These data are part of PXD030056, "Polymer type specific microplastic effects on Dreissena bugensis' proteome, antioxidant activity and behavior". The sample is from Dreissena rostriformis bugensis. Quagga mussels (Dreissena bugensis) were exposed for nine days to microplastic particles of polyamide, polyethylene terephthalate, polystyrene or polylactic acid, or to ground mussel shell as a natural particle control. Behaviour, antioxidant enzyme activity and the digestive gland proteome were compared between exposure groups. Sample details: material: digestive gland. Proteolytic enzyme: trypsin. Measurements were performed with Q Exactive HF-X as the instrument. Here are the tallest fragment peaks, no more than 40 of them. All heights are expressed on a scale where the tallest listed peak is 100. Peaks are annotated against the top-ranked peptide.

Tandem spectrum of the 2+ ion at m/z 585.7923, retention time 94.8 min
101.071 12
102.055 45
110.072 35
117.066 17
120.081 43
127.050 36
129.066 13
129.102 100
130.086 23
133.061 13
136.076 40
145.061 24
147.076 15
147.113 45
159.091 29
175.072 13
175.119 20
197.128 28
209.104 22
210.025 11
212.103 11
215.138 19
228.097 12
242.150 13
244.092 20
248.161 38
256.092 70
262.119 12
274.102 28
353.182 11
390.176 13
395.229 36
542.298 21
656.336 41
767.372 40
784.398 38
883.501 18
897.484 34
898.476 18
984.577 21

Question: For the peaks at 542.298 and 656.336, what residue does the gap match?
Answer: With a residue mass of 114.043, asparagine (N) matches the gap of 114.038.

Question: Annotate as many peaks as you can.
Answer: Q immonium = 101.071, E immonium = 102.055, a2 = 117.066, F immonium = 120.081, b2-H2O = 127.050, y1-H2O = 129.102, y1-NH3 = 130.086, b2 = 145.061, y1 = 147.113, LQ internal = 242.150, y2 = 248.161, b3-H2O = 256.092, NF internal = 262.119, b3 = 274.102, QNF internal = 390.176, y3 = 395.229, y4 = 542.298, y5 = 656.336, y6-NH3 = 767.372, y6 = 784.398, y7 = 897.484

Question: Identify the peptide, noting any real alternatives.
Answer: {"GSELQNFFTK": "99%"}